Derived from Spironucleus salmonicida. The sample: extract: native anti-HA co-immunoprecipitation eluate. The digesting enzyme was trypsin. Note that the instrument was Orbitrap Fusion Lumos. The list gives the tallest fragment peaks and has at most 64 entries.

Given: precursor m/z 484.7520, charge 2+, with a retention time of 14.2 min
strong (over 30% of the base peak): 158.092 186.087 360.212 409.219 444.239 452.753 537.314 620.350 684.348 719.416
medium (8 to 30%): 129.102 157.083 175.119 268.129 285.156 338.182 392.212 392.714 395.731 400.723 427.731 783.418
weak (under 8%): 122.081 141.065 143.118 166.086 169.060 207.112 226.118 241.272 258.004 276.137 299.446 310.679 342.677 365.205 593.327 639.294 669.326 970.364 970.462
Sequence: NAVM(ox)KSFR, probability 99%
Modifications: oxidation on M4; Formula: C41H69N13O12S; Matched intensity: 76%; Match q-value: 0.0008; From protein: Eukaryotic translation initiation factor 4A (SS50377_12722, V6LU48)
Marked peaks:
y1 175.119
y3 409.219
y4 537.314
y5 684.348
y5++ 342.677
y6 783.418
y6++ 392.212
y7++ 427.731
b2 186.087
b3 285.156
y5-CH4SO 620.350
y5-CH4SO++ 310.679
y6-CH4SO 719.416
y6-CH4SO++ 360.212
y7-CH4SO++ 395.731
b2-NH3 169.060
b3-NH3 268.129
a2 158.092
precursor-CH4SO++ 452.753
int. M(ox)K 276.137